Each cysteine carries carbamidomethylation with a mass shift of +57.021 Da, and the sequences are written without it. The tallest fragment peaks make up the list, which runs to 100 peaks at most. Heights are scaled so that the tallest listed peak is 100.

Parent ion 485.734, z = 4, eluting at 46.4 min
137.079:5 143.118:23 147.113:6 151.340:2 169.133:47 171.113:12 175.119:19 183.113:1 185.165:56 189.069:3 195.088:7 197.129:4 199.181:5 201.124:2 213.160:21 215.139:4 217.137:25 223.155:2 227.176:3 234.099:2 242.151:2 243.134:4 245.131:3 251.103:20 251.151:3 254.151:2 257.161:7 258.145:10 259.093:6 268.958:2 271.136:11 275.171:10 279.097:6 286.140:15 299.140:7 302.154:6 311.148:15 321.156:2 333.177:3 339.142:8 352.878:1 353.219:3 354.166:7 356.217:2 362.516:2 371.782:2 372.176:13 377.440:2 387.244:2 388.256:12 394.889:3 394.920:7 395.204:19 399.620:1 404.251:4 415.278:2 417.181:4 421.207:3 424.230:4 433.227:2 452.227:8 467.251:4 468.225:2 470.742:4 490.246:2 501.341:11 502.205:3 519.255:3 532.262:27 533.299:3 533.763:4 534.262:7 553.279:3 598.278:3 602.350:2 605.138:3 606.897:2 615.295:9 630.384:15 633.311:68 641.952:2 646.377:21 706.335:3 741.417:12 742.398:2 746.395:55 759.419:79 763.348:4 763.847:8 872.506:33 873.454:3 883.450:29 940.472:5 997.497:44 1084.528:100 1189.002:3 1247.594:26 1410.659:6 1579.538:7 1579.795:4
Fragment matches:
mz,ion
143.118,GL-CO internal
171.113,GL internal
175.119,y1
189.069,MG internal
195.088,GH internal
197.129,LT-H2O internal
215.139,LT internal
217.137,a2
223.155,HL-CO internal
245.131,b2
251.103,YS internal
251.151,HL internal
279.097,DY internal
286.140,GLD internal
302.154,b3
321.156,y2-NH3
339.142,SGGH internal
395.204,y3
417.181,MGLD internal
433.227,y7-H2O^2
470.742,y8^2
490.246,y9-H2O^2
532.262,y4
533.763,y10-H2O^2
615.295,y5-H2O
633.311,y5
746.395,y6
763.348,y13^2
883.450,y7
940.472,y8
997.497,y9
1084.528,y10
1247.594,y11
1410.659,y12
Match: LMGLDYYSGGHLTHGYR 0.99
PTMs: none
Matched intensity: 51%
Protein match: Serine hydroxymethyltransferase (glyA, A0A0B7GS79)
Position in protein: 171-187
Order not shown by the fragments: L1-M2, G15-Y16
Likely also present: VLEELLQK (2+), giving y1 147.113, b2 213.160, y2 275.171, y3 388.256, y4 501.341, y5 630.384, y7 872.506

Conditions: Recorded for this sample: organism: Treponema phagedenis; material: cell pellet. Protein cleavage by trypsin. Measurements were performed with Q Exactive as the instrument.